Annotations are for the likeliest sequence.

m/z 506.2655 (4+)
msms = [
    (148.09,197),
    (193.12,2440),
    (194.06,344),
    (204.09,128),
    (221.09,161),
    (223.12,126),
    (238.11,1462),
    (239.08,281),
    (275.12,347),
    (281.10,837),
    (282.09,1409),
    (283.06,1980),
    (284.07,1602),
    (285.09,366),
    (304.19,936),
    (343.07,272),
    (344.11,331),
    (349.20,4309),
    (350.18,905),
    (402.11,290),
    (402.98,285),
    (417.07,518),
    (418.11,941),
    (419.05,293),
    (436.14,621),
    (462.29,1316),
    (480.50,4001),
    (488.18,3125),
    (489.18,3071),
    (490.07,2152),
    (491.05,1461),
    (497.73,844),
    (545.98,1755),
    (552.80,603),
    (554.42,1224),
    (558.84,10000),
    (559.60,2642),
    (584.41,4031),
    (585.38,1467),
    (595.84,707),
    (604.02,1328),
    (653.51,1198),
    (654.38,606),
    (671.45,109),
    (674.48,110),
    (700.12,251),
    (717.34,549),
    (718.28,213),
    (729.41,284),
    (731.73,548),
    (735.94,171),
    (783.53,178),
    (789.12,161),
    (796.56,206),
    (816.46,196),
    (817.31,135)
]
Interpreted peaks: 193.12 is a1, 349.20 is b2, 350.18 is b2 13C, 418.11 is a3, 480.50 is b12(3+), 488.18 is y14(3+), 554.42 is y10(2+), 558.84 is y16(3+), 584.41 is y6, 585.38 is y6 13C, 604.02 is y11(2+), 653.51 is y12(2+) or b11-18(2+), 717.34 is b6, 718.28 is b6 13C, 731.73 is y14(2+), 796.56 is y8-18
Proposed sequence: [+57.0215]-YQPDGVVVHRDDPALVGK, medium
Observed mass: 2021.033 Da

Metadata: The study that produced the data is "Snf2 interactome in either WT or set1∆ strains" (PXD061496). The biological source of the sample is Saccharomyces cerevisiae. Sample details: material: Snf2-GFP affinity purification; extract: GFP nanobody pull-down, in-gel trypsin digest. Proteolysis was carried out with trypsin. The mass spectrometer used for acquisition was Orbitrap Fusion. Low-resolution MS/MS; allow 0.5 m/z on fragment masses.